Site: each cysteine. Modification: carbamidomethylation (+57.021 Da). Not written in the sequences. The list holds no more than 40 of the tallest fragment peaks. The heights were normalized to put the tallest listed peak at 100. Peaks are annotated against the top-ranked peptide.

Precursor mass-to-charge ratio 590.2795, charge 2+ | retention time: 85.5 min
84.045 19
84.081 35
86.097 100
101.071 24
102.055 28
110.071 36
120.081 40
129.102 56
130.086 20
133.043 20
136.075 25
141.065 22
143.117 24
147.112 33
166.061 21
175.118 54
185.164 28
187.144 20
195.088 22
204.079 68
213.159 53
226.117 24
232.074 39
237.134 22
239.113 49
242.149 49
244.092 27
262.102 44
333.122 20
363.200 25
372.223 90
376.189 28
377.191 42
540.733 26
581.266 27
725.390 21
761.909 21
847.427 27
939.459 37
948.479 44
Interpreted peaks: 147.11 (y1 +K), 372.22 (y3 +PQ), 847.43 (y8), 948.48 (y9 +T), 232.07 (b2 +CA), 333.12 (b3 +T), 129.10 (y1-H2O), 130.09 (y1-NH3), 133.04 (a1), 204.08 (a2), 581.27 (parent-H2O²⁺), 84.05 (immonium Q-NH3), 84.08 (immonium K-NH3), 86.10 (immonium L/I), 101.07 (immonium Q)
Proposed peptides:
1. CATGSSLMPQK (80%)
2. CATGSSIMPQK (10%)
Mass alone cannot separate the I and L versions.

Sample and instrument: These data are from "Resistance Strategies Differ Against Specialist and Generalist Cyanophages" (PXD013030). Peptides were generated by digestion with trypsin. The instrument in this experiment was Q Exactive; ions were fragmented by HCD.